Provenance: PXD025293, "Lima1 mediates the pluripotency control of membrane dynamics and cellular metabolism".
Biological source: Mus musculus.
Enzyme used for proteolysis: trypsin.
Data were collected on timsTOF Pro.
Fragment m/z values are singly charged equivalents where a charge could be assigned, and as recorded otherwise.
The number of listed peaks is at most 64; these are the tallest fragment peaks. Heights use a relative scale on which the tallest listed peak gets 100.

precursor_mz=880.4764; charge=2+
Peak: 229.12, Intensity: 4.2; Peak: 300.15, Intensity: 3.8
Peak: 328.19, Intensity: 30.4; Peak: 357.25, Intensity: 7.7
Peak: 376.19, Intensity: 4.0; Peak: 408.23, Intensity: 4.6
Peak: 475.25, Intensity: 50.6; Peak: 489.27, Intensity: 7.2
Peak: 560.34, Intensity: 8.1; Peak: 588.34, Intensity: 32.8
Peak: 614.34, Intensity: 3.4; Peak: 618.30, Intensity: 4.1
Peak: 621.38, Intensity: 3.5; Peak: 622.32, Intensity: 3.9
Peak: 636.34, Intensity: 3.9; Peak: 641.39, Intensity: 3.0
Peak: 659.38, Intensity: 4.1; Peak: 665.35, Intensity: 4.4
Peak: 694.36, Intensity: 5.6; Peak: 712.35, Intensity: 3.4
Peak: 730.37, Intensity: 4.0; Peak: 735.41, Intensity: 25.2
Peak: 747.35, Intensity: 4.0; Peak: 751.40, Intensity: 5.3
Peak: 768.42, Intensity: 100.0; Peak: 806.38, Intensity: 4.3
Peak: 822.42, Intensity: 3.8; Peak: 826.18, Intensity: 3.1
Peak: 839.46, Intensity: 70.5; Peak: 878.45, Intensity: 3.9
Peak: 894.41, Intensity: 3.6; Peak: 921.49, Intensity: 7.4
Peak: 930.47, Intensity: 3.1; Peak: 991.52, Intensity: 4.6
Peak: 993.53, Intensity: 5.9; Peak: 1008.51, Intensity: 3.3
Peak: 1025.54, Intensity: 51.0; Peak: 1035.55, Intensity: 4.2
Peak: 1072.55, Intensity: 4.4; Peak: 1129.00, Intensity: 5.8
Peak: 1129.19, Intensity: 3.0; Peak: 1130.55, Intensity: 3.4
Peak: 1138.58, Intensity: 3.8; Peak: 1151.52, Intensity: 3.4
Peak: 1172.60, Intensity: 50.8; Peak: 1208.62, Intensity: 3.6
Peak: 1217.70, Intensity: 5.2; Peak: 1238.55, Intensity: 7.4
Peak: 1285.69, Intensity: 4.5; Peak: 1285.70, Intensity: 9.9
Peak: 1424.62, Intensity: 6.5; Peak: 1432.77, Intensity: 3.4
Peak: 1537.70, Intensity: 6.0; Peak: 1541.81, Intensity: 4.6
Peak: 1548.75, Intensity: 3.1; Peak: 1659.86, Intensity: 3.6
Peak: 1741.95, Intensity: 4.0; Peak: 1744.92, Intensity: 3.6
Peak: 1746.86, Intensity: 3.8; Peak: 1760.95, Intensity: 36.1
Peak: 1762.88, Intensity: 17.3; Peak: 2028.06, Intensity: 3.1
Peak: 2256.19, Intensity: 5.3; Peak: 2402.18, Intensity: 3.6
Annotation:
357.25	y3
768.42	y7
839.46	y8
1025.54	y9
1172.60	y10
1285.70	y11
1432.77	y12
229.12	b2
328.19	b3
475.25	b4
588.34	b5
735.41	b6
921.49	b7
751.40	y7-17
1008.51	y9-17
560.34	a5
408.23	internal FIF
Sequences that fit:
1. DLVFIFWAPENAPLK (99%)
Elemental formula: C87H126N18O21
Explained intensity: 66%
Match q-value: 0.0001
Protein match: Cofilin-1 (Cfl1, P18760)
Residues: 98-112
Protein's organism: Mus musculus
Cleavage: one end was not made by the enzyme
Residues the ladder does not order: D1-L2, P9-A12, P13-K15